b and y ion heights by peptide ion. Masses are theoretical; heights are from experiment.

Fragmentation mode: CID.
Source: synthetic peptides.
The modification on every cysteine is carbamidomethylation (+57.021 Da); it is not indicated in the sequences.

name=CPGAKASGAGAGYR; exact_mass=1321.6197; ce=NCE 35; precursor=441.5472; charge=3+
175.1190(0.08) [y1];
198.1055(0.02) [y3++];
233.6241(0.07) [y4++];
257.6258(0.05) [b5++];
258.0907(0.09) [b2];
262.1348(0.12) [y5++];
293.1443(0.08) [b6++];
315.1122(0.06) [b3];
326.1641(0.06) [y7++];
336.6603(0.03) [b7++];
338.1823(0.15) [y2];
365.1711(0.14) [b8++];
386.1493(0.19) [b4];
395.2037(0.67) [y3];
400.6896(0.31) [b9++];
405.1987(0.15) [y9++];
429.2003(0.71) [b10++];
464.7189(0.11) [b11++];
466.2408(0.25) [y4];
469.2462(0.07) [y10++];
493.2296(0.04) [b12++];
504.7647(0.36) [y11++];
514.2442(0.15) [b5];
523.2623(0.65) [y5];
533.2755(1.00) [y12++];
574.7613(0.05) [b13++];
581.8018(0.42) [y13++];
585.2814(0.15) [b6];
594.2994(0.12) [y6];
651.3209(0.12) [y7];
672.3134(0.03) [b7];
729.3348(0.03) [b8];
738.3529(0.05) [y8];
800.3719(0.06) [b9];
809.3900(0.02) [y9];
857.3934(0.02) [b10];
928.4305(0.01) [b11]

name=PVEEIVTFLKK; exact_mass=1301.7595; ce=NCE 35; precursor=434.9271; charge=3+
138.1075(0.01) [y2++];
147.1128(0.05) [y1];
194.6496(0.01) [y3++];
197.1284(0.10) [b2];
268.1837(0.09) [y4++];
275.2078(0.04) [y2];
318.7076(0.52) [y5++];
326.1711(0.07) [b3];
368.2418(0.16) [y6++];
388.2918(0.21) [y3];
424.7838(0.15) [y7++];
455.2137(0.27) [b4];
489.3051(0.04) [y8++];
535.3602(0.42) [y4];
553.8264(0.80) [y9++];
568.2977(0.82) [b5];
603.3607(0.52) [y10++];
636.4079(1.00) [y5];
667.3661(0.25) [b6];
735.4763(0.09) [y6];
768.4138(0.05) [b7];
848.5604(0.02) [y7];
915.4822(0.02) [b8];
977.6030(0.01) [y8];
1028.5663(0.02) [b9];
1106.6456(0.01) [y9]

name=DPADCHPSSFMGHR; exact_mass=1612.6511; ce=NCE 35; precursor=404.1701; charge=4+
156.5926(0.01) [y2++];
175.1190(0.01) [y1];
185.1033(0.11) [y3++];
213.0870(0.07) [b2];
216.4409(0.01) [y5+++];
250.6236(0.03) [y4++];
284.1241(0.07) [b3];
306.8132(0.16) [y8+++];
312.1779(0.02) [y2];
324.1577(0.02) [y5++];
348.6239(0.03) [b6++];
352.4995(0.05) [y9+++];
367.6738(0.01) [y6++];
369.1993(0.18) [y3];
397.1503(0.01) [b7++];
399.1510(0.04) [b4];
411.1898(0.01) [y7++];
444.1854(0.27) [y11+++];
459.7162(0.13) [y8++];
467.8644(1.00) [y12+++];
484.1823(0.03) [b9++];
500.2153(0.14) [y13+++];
500.2398(0.14) [y4];
528.2456(0.02) [y9++];
557.7166(0.06) [b10++];
559.1817(0.01) [b5];
608.2609(0.02) [y10++];
623.2368(0.01) [b11++];
647.3082(0.01) [y5];
665.7744(0.01) [y11++];
696.2406(0.02) [b6];
701.2930(0.01) [y12++];
720.2770(0.01) [b13++];
734.3403(0.01) [y6];
749.8193(0.01) [y13++];
821.3723(0.01) [y7];
880.3254(0.01) [b8];
918.4250(0.01) [y8];
967.3574(0.01) [b9];
1114.4258(0.01) [b10]

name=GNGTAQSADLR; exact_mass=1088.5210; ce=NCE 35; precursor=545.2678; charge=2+
172.0717(0.06) [b2];
175.1190(0.10) [y1];
229.0931(0.05) [b3];
281.1532(0.01) [y5++];
288.2030(1.00) [y2];
330.1408(0.14) [b4];
345.1825(0.03) [y6++];
380.7010(0.04) [y7++];
401.1779(0.11) [b5];
403.2299(0.34) [y3];
431.2249(0.20) [y8++];
459.7356(0.29) [y9++];
474.2671(0.34) [y4];
516.7571(0.08) [y10++];
529.2365(0.25) [b6];
561.2991(0.95) [y5];
616.2686(0.09) [b7];
687.3057(0.08) [b8];
689.3577(0.83) [y6];
760.3948(0.86) [y7];
802.3326(0.58) [b9];
861.4424(0.17) [y8];
915.4166(0.10) [b10];
918.4639(0.19) [y9];
1032.5068(0.01) [y10]

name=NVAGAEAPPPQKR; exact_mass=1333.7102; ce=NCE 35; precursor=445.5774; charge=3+
152.1106(0.01) [y2++];
175.1190(0.01) [y1];
214.1186(0.09) [b2];
216.1399(0.01) [y3++];
285.1557(0.03) [b3];
303.2139(0.01) [y2];
313.1927(0.01) [y5++];
342.1772(0.01) [b4];
361.7190(0.01) [y6++];
397.2376(0.01) [y7++];
413.2143(0.01) [b5];
431.2725(0.01) [y3];
461.7589(0.01) [y8++];
497.2774(0.01) [y9++];
525.7881(0.12) [y10++];
528.3253(0.01) [y4];
542.2569(0.01) [b6];
561.3067(1.00) [y11++];
580.8066(0.01) [b12++];
610.8409(0.02) [y12++];
613.2940(0.01) [b7];
625.3780(0.01) [y5];
710.3468(0.01) [b8];
722.4308(0.01) [y6];
793.4679(0.01) [y7];
807.3995(0.01) [b9];
1032.5109(0.01) [b11]

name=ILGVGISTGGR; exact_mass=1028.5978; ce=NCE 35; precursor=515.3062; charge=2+
175.1190(0.01) [y1];
227.1754(0.26) [b2];
232.1404(0.01) [y2];
239.1244(0.01) [y5++];
284.1969(0.13) [b3];
289.1619(0.07) [y3];
324.1772(0.01) [y7++];
373.7114(0.01) [y8++];
383.2653(0.29) [b4];
390.2096(0.10) [y4];
402.2221(0.10) [y9++];
440.2867(0.10) [b5];
458.7642(0.08) [y10++];
477.2416(0.38) [y5];
553.3708(0.19) [b6];
590.3256(0.15) [y6];
640.4028(0.04) [b7];
647.3471(1.00) [y7];
741.4505(0.03) [b8];
746.4155(0.08) [y8];
798.4720(0.01) [b9];
803.4370(0.85) [y9];
855.4935(0.01) [b10];
916.5211(0.02) [y10]

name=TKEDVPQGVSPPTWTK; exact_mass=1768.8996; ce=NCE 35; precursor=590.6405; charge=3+
217.6235(0.01) [y3++];
230.1499(0.02) [b2];
248.1605(0.02) [y2];
268.1474(0.01) [y4++];
287.1476(0.01) [b5++];
316.6738(0.01) [y5++];
335.6740(0.01) [b6++];
359.1925(0.01) [b3];
365.2001(0.36) [y6++];
399.7032(0.15) [b7++];
408.7162(0.31) [y7++];
428.2140(0.17) [b8++];
434.2398(0.02) [y3];
458.2504(0.05) [y8++];
474.2195(0.04) [b4];
477.7482(0.96) [b9++];
486.7611(0.08) [y9++];
521.2642(0.72) [b10++];
535.2875(0.02) [y4];
569.7906(0.07) [b11++];
573.2878(0.59) [b5];
599.3168(0.27) [y11++];
618.3170(0.01) [b12++];
632.3402(0.27) [y5];
648.8510(0.07) [y12++];
668.8408(0.01) [b13++];
670.3406(0.04) [b6];
706.3644(0.01) [y13++];
729.3930(0.96) [y6];
761.8804(0.13) [b14++];
770.8857(0.07) [y14++];
798.3992(0.14) [b7];
812.4043(0.04) [b15++];
816.4250(1.00) [y7];
834.9332(0.08) [y15++];
855.4207(0.14) [b8];
915.4935(0.04) [y8];
954.4891(0.23) [b9];
972.5149(0.18) [y9];
1041.5211(0.09) [b10];
1100.5735(0.01) [y10];
1138.5739(0.01) [b11];
1197.6262(0.01) [y11]

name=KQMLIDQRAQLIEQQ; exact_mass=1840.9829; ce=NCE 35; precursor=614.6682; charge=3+
251.1463(0.01) [b4++];
257.1608(0.02) [b2];
275.1350(0.03) [y2];
365.2018(0.01) [b6++];
388.2013(0.02) [b3];
404.1776(0.06) [y3];
429.2311(0.01) [b7++];
493.2749(0.01) [y8++];
501.2854(0.02) [b4];
507.2817(0.04) [b8++];
517.2617(0.03) [y4];
542.8002(0.03) [b9++];
557.3042(0.03) [y9++];
606.8295(0.10) [b10++];
614.3694(0.01) [b5];
630.3457(0.02) [y5];
663.3715(0.20) [b11++];
671.3597(0.01) [y11++];
719.9136(1.00) [b12++];
727.9017(0.05) [y12++];
729.3964(0.06) [b6];
758.4043(0.01) [y6];
784.4349(0.52) [b13++];
793.4219(0.02) [y13++];
829.4414(0.01) [y7];
848.4642(0.93) [b14++];
857.4512(0.07) [y14++];
857.4550(0.07) [b7];
985.5425(0.01) [y8];
1013.5561(0.01) [b8];
1084.5931(0.01) [b9];
1113.6011(0.01) [y9];
1228.6281(0.01) [y10];
1341.7122(0.01) [y11];
1438.8198(0.01) [b12]

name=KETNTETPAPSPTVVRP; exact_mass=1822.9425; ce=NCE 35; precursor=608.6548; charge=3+
180.0999(0.01) [b3++];
186.1237(0.01) [y3++];
237.1214(0.01) [b4++];
258.1448(0.01) [b2];
272.1717(0.07) [y2];
286.1818(0.01) [y5++];
287.6452(0.01) [b5++];
334.7081(0.32) [y6++];
352.1665(0.01) [b6++];
359.1925(0.01) [b3];
371.2401(0.07) [y3];
378.2242(0.01) [y7++];
402.6903(0.06) [b7++];
426.7505(1.00) [y8++];
451.2167(0.07) [b8++];
462.2691(0.01) [y9++];
470.3085(0.06) [y4];
473.2354(0.05) [b4];
486.7353(0.20) [b9++];
510.7955(0.39) [y10++];
535.2617(0.07) [b10++];
561.3193(0.16) [y11++];
571.3562(0.10) [y5];
574.2831(0.03) [b5];
578.7776(0.16) [b11++];
625.8406(0.01) [y12++];
627.3041(0.01) [b12++];
668.4090(0.41) [y6];
676.3644(0.04) [y13++];
677.8279(0.02) [b13++];
703.3257(0.12) [b6];
727.3621(0.07) [b14++];
733.3859(0.01) [y14++];
755.4410(0.08) [y7];
776.8963(0.16) [b15++];
804.3734(0.40) [b7];
848.4310(0.01) [y16++];
852.4938(0.57) [y8];
854.9468(0.12) [b16++];
901.4261(0.01) [b8];
923.5309(0.02) [y9];
972.4633(0.85) [b9];
1020.5837(0.04) [y10];
1069.5160(0.01) [b10];
1121.6313(0.01) [y11];
1156.5481(0.06) [b11]

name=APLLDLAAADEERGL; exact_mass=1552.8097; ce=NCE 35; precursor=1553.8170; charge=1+
474.2671(0.09) [y4];
510.2922(0.02) [b5];
603.3097(0.38) [y5];
623.3763(0.02) [b6];
694.4134(0.03) [b7];
718.3366(0.05) [y6];
765.4505(0.02) [b8];
789.3737(0.04) [y7];
836.4876(0.01) [b9];
860.4108(0.03) [y8];
931.4479(0.12) [y9];
951.5146(0.02) [b10];
1044.5320(1.00) [y10];
1080.5571(0.01) [b11];
1159.5590(0.04) [y11];
1209.5997(0.01) [b12];
1272.6431(0.03) [y12];
1365.7009(0.04) [b13];
1385.7271(0.09) [y13];
1422.7223(0.03) [b14];
1482.7799(0.01) [y14]

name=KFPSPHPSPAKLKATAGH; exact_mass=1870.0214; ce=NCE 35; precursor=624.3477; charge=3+
187.1153(0.01) [b3++];
193.0951(0.01) [y4++];
213.0982(0.03) [y2];
228.6137(0.01) [y5++];
276.1707(0.28) [b2];
279.1577(0.01) [b5++];
284.1353(0.03) [y3];
347.6872(0.03) [b6++];
349.2032(0.02) [y7++];
373.2234(0.03) [b3];
385.1830(0.06) [y4];
396.2136(0.01) [b7++];
413.2507(0.03) [y8++];
439.7296(0.12) [b8++];
456.2201(0.09) [y5];
460.2554(0.03) [b4];
488.2560(0.04) [b9++];
497.2956(0.36) [y10++];
523.7745(0.05) [b10++];
540.8116(0.04) [y11++];
557.3082(0.10) [b5];
584.3151(0.13) [y6];
587.8220(0.07) [b11++];
589.3380(1.00) [y12++];
644.3641(0.07) [b12++];
694.3671(0.17) [b6];
697.3992(0.12) [y7];
706.3939(0.38) [y14++];
708.4115(0.17) [b13++];
791.4199(0.05) [b7];
794.4539(0.08) [b15++];
825.4941(0.03) [y8];
829.9725(0.09) [b16++];
878.4519(0.09) [b8];
896.5312(0.03) [y9];
975.5047(0.03) [b9];
993.5840(0.11) [y10];
1046.5417(0.02) [b10];
1080.6160(0.02) [y11];
1174.6367(0.01) [b11];
1177.6688(0.05) [y12];
1314.7277(0.01) [y13];
1411.7805(0.01) [y14]